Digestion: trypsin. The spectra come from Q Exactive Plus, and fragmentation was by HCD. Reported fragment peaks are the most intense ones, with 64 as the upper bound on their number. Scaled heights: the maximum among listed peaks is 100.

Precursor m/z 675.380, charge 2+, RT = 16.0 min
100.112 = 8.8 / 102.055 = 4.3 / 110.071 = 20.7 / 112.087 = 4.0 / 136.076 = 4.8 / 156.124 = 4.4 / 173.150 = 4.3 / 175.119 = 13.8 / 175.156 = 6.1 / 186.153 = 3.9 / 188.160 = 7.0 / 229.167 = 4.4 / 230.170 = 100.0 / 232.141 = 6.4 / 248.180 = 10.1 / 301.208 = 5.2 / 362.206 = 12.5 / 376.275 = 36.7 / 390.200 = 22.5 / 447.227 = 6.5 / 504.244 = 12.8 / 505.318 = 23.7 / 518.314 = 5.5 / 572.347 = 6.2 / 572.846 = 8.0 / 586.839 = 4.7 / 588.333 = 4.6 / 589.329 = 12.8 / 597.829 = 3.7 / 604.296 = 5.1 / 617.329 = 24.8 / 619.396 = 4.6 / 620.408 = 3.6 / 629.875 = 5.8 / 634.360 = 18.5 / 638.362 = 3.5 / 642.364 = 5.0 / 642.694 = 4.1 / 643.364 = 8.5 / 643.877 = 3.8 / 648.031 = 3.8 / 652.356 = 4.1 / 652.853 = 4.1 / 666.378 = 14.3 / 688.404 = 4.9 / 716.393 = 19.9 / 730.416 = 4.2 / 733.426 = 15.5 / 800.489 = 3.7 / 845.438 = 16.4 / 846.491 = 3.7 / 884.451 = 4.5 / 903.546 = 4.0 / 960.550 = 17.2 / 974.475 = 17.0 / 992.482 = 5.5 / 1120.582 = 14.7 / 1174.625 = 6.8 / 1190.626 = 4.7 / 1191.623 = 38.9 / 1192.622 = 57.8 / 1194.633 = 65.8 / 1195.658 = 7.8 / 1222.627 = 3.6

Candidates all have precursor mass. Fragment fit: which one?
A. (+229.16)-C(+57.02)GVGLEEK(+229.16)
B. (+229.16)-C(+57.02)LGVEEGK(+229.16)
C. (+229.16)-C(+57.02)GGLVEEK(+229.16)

(+229.16)-C(+57.02)GGLVEEK(+229.16), labeled C. Tally of matched b and y ions: 10 for A, 4 for B and 13 for C.

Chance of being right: 0.99
Ion assignments: 230.17 [tag ion] | 376.28 [y1] | 617.33 [b4] | 505.32 [y2] | 390.20 [b1] | 716.39 [b5] | 634.36 [y3] | 960.55 [y7] | 974.48 [b7] | 845.44 [b6] | 733.43 [y4] | 666.38 [precursor-18^2] | 589.33 [a4] | 504.24 [b3] | 362.21 [a1] | 447.23 [b2] | 688.40 [a5] | 102.06 [imm. E] | 903.55 [y6]